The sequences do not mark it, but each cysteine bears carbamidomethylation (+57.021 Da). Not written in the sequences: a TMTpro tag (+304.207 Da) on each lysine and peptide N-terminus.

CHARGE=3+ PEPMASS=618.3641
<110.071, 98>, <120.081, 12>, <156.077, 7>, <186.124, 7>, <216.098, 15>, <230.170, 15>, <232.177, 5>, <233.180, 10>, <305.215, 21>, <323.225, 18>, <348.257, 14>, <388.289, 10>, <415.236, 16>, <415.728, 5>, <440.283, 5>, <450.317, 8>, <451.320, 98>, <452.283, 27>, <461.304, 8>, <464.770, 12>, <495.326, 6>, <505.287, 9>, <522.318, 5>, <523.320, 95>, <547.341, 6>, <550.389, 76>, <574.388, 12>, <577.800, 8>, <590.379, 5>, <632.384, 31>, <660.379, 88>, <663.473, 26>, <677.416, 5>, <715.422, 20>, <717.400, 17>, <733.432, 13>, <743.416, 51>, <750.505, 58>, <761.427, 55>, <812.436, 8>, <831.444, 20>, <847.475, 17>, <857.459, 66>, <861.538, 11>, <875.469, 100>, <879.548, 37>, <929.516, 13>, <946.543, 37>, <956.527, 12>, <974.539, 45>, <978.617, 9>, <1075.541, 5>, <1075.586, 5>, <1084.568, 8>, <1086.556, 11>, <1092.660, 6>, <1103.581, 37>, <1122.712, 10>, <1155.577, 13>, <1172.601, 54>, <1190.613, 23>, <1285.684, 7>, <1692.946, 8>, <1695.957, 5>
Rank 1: FAHTNVESLVK
Confidence: 0.99
Chemical formula: C72[13C]14H139N17[15N]4O23 | Error: +0.0 ppm | Cleavages seen: 10 of 10 | Protein: Protein disulfide-isomerase A3 (Pdia3, P11598) | Location: 184-194 | Taxon: Rattus norvegicus | Observed mass: 1852.070 Da | Residues the ladder does not order: none
Peak annotations:
- Imm-H, 110.071
- Imm-F, 120.081
- TN internal, 216.098
- cleaved tag, 305.215
- y1, 451.320
- b1, 452.283
- a2, 495.326
- b2, 523.320
- y2, 550.389
- a3, 632.384
- b3, 660.379
- y3, 663.473
- a4, 733.432
- b4-18, 743.416
- y4, 750.505
- b4, 761.427
- a5, 847.475
- b5-18, 857.459
- y5-18, 861.538
- b5, 875.469
- y5, 879.548
- a6, 946.543
- b6-18, 956.527
- b6, 974.539
- y6, 978.617
- a7, 1075.586
- b7-17, 1086.556
- y7, 1092.660
- b7, 1103.581
- b8-18, 1172.601
- b8, 1190.613
- b9-18, 1285.684

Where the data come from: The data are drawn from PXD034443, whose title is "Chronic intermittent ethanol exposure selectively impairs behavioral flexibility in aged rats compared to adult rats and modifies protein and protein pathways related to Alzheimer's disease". In terms of species, the sample is from Rattus norvegicus. Sample conditions: material: hippocampus; time: aged (70 weeks old at start); tmt mix: ethanol gavage and water gavage rats; fraction: 12. Protein digestion was performed with trypsin. Spectra were acquired on Q Exactive HF.